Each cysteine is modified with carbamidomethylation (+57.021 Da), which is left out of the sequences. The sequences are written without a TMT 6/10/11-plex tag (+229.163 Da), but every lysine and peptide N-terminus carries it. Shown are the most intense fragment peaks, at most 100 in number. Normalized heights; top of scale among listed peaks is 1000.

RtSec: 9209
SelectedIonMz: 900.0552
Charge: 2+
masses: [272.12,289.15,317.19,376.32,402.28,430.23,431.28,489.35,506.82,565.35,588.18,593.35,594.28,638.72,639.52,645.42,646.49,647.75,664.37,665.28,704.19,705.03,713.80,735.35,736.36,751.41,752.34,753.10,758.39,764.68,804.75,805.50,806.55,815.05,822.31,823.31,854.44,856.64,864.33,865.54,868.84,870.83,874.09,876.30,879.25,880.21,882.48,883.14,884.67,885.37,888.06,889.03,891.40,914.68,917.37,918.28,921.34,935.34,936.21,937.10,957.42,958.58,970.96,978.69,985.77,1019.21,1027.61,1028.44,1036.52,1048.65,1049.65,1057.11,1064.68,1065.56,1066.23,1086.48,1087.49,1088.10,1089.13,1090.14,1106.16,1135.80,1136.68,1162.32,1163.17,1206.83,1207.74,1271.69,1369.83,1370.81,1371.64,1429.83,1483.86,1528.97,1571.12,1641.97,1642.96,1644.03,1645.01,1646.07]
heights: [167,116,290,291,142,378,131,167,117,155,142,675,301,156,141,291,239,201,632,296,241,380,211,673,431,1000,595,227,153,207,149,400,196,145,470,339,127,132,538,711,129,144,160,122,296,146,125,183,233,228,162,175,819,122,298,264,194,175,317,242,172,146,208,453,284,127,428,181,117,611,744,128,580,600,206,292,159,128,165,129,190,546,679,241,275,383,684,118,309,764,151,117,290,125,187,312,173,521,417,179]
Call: SLYAASILPLGLVPR
Conf.: 99%
Modifications: only the fixed ones | Molecular formula: C82[13C]4H144N19[15N]O21 | Theoretical neutral mass: 1798.0919 Da | Share of listed intensity explained: 35% | Bond coverage: 9 of 14 | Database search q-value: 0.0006 | Protein: G-patch domain protein (PAPYR_7847, A0ABQ8UC12) | Measured neutral mass: 1798.096 Da | Stretches of unproven order: P9-V13, P14-R15
Peak annotations: 272.12 y2 | 289.15 a1 | 317.19 b1 | 376.32 y7 2+ | 402.28 a2 | 430.23 b2 | 431.28 b2 isotope | 489.35 y9 2+ | 565.35 a3 | 593.35 b3 | 594.28 b3 isotope | 664.37 b4 | 665.28 b4 isotope | 735.35 b5 | 751.41 y7 | 752.34 y7 isotope | 822.31 b6 | 864.33 y8 | 891.40 prec-H2O 2+ | 935.34 b7 | 1048.65 b8 | 1064.68 y10 | 1135.80 y11 | 1206.83 y12 | 1369.83 y13

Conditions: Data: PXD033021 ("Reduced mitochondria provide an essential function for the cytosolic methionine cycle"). Biological source: Paratrimastix pyriformis. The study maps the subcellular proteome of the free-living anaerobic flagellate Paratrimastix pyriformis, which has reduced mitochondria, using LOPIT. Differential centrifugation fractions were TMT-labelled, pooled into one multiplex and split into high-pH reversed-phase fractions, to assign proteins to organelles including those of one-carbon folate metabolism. Conditions of this sample: material: cells; tmt channels: differential centrifugation subcellular fractions (LOPIT). Digest: trypsin. Mass spectrometer Orbitrap Fusion, fragmentation CID. The fragment scans are low resolution (about ±0.5 m/z).